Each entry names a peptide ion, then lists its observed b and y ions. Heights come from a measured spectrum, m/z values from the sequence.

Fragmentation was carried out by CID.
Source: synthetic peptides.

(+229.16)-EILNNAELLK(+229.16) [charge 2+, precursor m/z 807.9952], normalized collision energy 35
359.21	52	b1
376.28	100	y1
401.77	1	y5++
472.30	49	b2
489.36	58	y2
585.38	37	b3
602.44	53	y3
628.89	3	y9++
699.42	33	b4
731.49	50	y4
802.52	16	y5
813.47	13	b5
884.50	24	b6
916.57	27	y6
1013.55	51	b7
1030.61	43	y7
1126.63	56	b8
1143.69	53	y8
1239.71	53	b9
1256.78	35	y9

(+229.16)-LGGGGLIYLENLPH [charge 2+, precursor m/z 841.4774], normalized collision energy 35
253.13	44	y2
343.25	7	b1
366.21	5	y3
400.28	7	b2
443.23	2	y7++
457.30	4	b3
480.26	27	y4
499.77	2	y8++
514.32	7	b4
556.31	2	y9++
571.34	18	b5
584.82	4	y10++
609.30	10	y5
613.33	6	y11++
641.84	4	y12++
670.35	9	y13++
684.42	45	b6
722.38	13	y6
797.51	100	b7
885.45	24	y7
960.57	51	b8
998.53	5	y8
1073.66	23	b9
1111.61	2	y9
1202.70	23	b10
1225.66	4	y11
1282.68	2	y12
1316.74	20	b11
1339.70	4	y13
1429.83	67	b12
1526.88	18	b13

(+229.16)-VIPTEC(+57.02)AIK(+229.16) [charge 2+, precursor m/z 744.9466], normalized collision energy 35
329.24	34	b1
376.28	13	y1
442.32	42	b2
489.36	6	y2
524.29	3	y7++
560.40	4	y3
580.83	4	y8++
640.42	2	b4
720.43	9	y4
769.47	5	b5
849.47	3	y5
929.50	2	b6
950.52	3	y6
1000.53	5	b7
1047.57	100	y7
1113.62	9	b8
1160.65	22	y8

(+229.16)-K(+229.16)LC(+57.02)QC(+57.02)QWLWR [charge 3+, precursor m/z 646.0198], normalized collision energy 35
294.22	12	b1++
350.76	10	b2++
361.20	9	y2
394.71	4	y5++
430.78	16	b3++
474.28	12	y3
494.80	18	b4++
574.82	23	b5++
587.43	9	b1
618.77	7	y8++
638.85	26	b6++
660.36	13	y4
675.32	4	y9++
700.51	4	b2
731.89	63	b7++
788.42	100	y5
860.54	10	b3
881.47	29	b9++
948.45	16	y6
988.60	2	b4
1076.51	7	y7
1148.63	1	b5
1236.54	9	y8
1276.69	2	b6
1349.62	7	y9

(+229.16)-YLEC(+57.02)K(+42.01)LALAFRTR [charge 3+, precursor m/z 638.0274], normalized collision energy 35
276.17	8	y2
290.17	3	y4++
325.69	2	y5++
382.23	13	y6++
393.23	35	b1
417.75	12	y7++
432.27	9	y3
474.29	19	y8++
483.25	27	b5++
506.32	44	b2
539.79	45	b6++
559.35	22	y9++
575.31	23	b7++
579.34	29	y4
631.85	49	b8++
650.37	23	y5
667.37	3	b9++
703.88	22	y11++
740.91	3	b10++
760.42	72	y12++
763.46	35	y6
795.39	26	b4
818.96	58	b11++
834.49	75	y7
869.48	100	b12++
947.58	10	y8
965.50	80	b5
1078.58	17	b6
1117.68	4	y9
1149.62	22	b7
1262.70	2	b8
1333.74	2	b9

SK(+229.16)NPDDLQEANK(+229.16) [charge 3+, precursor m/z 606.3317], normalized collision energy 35
328.70	2	b4++
345.70	2	y4++
376.28	24	y1
386.21	2	b5++
409.73	8	y5++
443.73	12	b6++
445.30	5	b2
466.27	8	y6++
490.32	61	y2
500.27	30	b7++
523.79	2	y7++
559.34	9	b3
561.36	67	y3
564.30	55	b8++
581.30	4	y8++
628.82	100	b9++
629.83	9	y9++
656.39	6	b4
664.34	77	b10++
686.85	3	y10++
690.40	45	y4
721.36	28	b11++
771.42	5	b5
818.46	12	y5
886.45	9	b6
931.54	1	y6
999.53	10	b7
1127.59	1	b8